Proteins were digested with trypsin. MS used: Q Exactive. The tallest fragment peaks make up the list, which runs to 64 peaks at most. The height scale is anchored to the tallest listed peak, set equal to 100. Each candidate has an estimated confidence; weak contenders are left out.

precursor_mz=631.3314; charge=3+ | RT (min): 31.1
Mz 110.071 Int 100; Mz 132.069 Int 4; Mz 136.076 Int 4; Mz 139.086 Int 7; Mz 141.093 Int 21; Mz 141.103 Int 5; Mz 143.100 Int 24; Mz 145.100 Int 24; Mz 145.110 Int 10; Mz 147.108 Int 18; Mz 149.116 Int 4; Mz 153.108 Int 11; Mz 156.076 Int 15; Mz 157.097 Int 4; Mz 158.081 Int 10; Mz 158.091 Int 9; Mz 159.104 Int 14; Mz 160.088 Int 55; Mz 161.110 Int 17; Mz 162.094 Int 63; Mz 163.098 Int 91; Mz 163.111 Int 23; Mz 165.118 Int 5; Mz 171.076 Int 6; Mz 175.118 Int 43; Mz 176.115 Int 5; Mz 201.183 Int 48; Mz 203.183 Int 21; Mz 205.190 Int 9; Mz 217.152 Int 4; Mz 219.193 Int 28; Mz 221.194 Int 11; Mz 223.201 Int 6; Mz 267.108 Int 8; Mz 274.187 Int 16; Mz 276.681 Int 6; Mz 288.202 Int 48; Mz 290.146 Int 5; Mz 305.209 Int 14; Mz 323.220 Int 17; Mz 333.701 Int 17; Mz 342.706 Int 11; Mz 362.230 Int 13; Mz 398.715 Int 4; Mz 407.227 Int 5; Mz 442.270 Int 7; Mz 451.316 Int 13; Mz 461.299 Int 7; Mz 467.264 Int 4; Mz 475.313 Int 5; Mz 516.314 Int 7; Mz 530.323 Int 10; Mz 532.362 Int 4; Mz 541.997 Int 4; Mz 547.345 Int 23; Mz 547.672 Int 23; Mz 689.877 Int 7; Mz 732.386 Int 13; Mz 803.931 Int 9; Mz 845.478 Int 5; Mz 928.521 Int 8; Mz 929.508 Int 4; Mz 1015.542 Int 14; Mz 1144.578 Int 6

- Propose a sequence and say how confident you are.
  NK(itraq8)HESM(ox)ISELEVR
ID confidence: very high

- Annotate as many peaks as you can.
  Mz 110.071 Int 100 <immonium H>; Mz 132.069 Int 4 <unknown>; Mz 136.076 Int 4 <unknown>; Mz 139.086 Int 7 <unknown>; Mz 141.093 Int 21 <unknown>; Mz 141.103 Int 5 <unknown>; Mz 143.100 Int 24 <unknown>; Mz 145.100 Int 24 <unknown>; Mz 145.110 Int 10 <unknown>; Mz 147.108 Int 18 <unknown>; Mz 149.116 Int 4 <unknown>; Mz 153.108 Int 11 <unknown>; Mz 156.076 Int 15 <unknown>; Mz 157.097 Int 4 <unknown>; Mz 158.081 Int 10 <unknown>; Mz 158.091 Int 9 <y1-17>; Mz 159.104 Int 14 <unknown>; Mz 160.088 Int 55 <unknown>; Mz 161.110 Int 17 <unknown>; Mz 162.094 Int 63 <unknown>; Mz 163.098 Int 91 <unknown>; Mz 163.111 Int 23 <unknown>; Mz 165.118 Int 5 <unknown>; Mz 171.076 Int 6 <unknown>; Mz 175.118 Int 43 <y1>; Mz 176.115 Int 5 <unknown>; Mz 201.183 Int 48 <unknown>; Mz 203.183 Int 21 <unknown>; Mz 205.190 Int 9 <unknown>; Mz 217.152 Int 4 <unknown>; Mz 219.193 Int 28 <unknown>; Mz 221.194 Int 11 <unknown>; Mz 223.201 Int 6 <unknown>; Mz 267.108 Int 8 <unknown>; Mz 274.187 Int 16 <y2>; Mz 276.681 Int 6 <unknown>; Mz 288.202 Int 48 <unknown>; Mz 290.146 Int 5 <unknown>; Mz 305.209 Int 14 <unknown>; Mz 323.220 Int 17 <unknown>; Mz 333.701 Int 17 <b3-18^2>; Mz 342.706 Int 11 <b3^2>; Mz 362.230 Int 13 <unknown>; Mz 398.715 Int 4 <b4-17^2>; Mz 407.227 Int 5 <b4^2>; Mz 442.270 Int 7 <unknown>; Mz 451.316 Int 13 <unknown>; Mz 461.299 Int 7 <unknown>; Mz 467.264 Int 4 <unknown>; Mz 475.313 Int 5 <unknown>; Mz 516.314 Int 7 <y4>; Mz 530.323 Int 10 <b2-17>; Mz 532.362 Int 4 <unknown>; Mz 541.997 Int 4 <unknown>; Mz 547.345 Int 23 <b2>; Mz 547.672 Int 23 <unknown>; Mz 689.877 Int 7 <unknown>; Mz 732.386 Int 13 <y6>; Mz 803.931 Int 9 <unknown>; Mz 845.478 Int 5 <y7>; Mz 928.521 Int 8 <unknown>; Mz 929.508 Int 4 <unknown>; Mz 1015.542 Int 14 <y9-64>; Mz 1144.578 Int 6 <y10-64>